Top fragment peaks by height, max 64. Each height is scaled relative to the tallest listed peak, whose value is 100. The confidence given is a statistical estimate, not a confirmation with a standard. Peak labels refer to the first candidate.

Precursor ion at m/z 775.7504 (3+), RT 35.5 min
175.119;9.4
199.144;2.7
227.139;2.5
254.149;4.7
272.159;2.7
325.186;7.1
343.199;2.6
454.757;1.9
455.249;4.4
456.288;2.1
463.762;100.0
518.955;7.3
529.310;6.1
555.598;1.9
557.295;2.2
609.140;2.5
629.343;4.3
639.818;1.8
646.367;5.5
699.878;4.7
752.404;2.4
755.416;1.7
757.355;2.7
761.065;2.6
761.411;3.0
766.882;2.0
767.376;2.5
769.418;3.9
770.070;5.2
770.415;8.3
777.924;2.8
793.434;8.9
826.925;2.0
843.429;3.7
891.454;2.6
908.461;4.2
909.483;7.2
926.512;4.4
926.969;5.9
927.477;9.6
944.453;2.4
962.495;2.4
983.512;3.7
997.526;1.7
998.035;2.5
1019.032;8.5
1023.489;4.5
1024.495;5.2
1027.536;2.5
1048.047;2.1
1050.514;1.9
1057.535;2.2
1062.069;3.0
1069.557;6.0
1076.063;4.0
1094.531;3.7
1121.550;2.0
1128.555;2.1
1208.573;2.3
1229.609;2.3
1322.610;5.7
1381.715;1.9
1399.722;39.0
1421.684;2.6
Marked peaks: {"y1+": 175.119, "b2-H2O+": 254.149, "b2+": 272.159, "b3-H2O+": 325.186, "b3+": 343.199, "y9-H2O++": 454.757, "b8-H2O++": 455.249, "b4+": 456.288, "y9++": 463.762, "y5+": 529.310, "y13++": 699.878, "y7-NH3+": 755.416, "y14-NH3++": 769.418, "precursor-NH3+++": 770.070, "y14++": 777.924, "y15-NH3++": 826.925, "y16-NH3++": 891.454, "b8-H2O+": 909.483, "y9+": 926.512, "y17-NH3++": 926.969, "b8+": 927.477, "y18-NH3++": 983.512, "y19-NH3++": 1019.032, "y19++": 1027.536, "y20-NH3++": 1069.557, "b20++": 1076.063, "b12-H2O+": 1381.715, "b12+": 1399.722}
Likeliest peptide: [+57.0215]-LTALAEDRPLFDGPSRPSVAR
Posterior probability: 40%

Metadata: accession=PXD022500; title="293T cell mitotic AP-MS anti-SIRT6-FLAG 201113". This sample is of Homo sapiens origin. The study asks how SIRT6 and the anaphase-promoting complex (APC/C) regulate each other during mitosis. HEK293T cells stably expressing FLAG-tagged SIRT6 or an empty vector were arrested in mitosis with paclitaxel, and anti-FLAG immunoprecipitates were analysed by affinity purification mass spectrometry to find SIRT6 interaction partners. Sample details: strain: HEK293T; material: cells; treatment: paclitaxel (mitotic arrest); time: mitosis; medium: DMEM with 10% fetal bovine serum; extract: anti-FLAG immunoprecipitation, in-gel digest. Protein cleavage by trypsin. Mass spectrometer: Q Exactive HF. Fragmentation method: HCD.